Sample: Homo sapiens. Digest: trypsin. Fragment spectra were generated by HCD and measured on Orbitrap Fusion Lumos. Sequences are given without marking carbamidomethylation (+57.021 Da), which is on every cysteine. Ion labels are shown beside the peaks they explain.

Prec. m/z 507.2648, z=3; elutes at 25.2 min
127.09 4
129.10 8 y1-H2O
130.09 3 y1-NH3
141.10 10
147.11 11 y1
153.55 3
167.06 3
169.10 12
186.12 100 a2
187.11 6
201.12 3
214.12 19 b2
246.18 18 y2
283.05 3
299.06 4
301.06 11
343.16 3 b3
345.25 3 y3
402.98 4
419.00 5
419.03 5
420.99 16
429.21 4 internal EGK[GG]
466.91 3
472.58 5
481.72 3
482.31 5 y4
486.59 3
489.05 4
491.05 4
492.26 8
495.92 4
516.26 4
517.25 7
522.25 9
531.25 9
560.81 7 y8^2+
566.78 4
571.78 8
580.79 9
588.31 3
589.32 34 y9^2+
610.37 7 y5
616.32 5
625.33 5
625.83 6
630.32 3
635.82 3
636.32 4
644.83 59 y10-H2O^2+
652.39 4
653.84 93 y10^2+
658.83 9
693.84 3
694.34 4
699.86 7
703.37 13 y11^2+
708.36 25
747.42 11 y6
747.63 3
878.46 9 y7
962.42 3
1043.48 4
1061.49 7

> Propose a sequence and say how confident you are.
NVEGK[GG]MHQHVVK
Confidence in the match: 0.99